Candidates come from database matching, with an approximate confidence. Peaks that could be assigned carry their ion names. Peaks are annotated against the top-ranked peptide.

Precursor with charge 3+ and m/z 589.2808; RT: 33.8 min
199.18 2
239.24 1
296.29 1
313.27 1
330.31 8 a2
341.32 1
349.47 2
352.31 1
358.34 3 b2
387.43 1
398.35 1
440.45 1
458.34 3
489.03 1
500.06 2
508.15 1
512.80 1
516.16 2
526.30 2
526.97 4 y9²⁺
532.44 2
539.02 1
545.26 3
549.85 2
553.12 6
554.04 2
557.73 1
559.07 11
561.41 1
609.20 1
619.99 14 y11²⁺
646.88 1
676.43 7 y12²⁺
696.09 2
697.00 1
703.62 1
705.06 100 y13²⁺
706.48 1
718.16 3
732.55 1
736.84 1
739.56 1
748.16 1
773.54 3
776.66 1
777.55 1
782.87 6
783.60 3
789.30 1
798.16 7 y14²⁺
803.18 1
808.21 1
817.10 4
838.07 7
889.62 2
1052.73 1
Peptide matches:
1) (cam)-NWGLSVYADKPETTK (moderate, 80%)
Precursor neutral mass: 1764.821 Da

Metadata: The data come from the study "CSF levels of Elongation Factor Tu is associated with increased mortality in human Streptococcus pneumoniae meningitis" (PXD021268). The sample originates from Homo sapiens. Conditions of this sample: material: cerebrospinal fluid; clinical group: pneumococcal meningitis; time: hospital admission, before antibiotics. The protein sample was treated with trypsin for digestion. Mass spectrometer: LTQ Orbitrap. Fragmentation method: CID. MS2 resolution: low (0.5 m/z tolerance).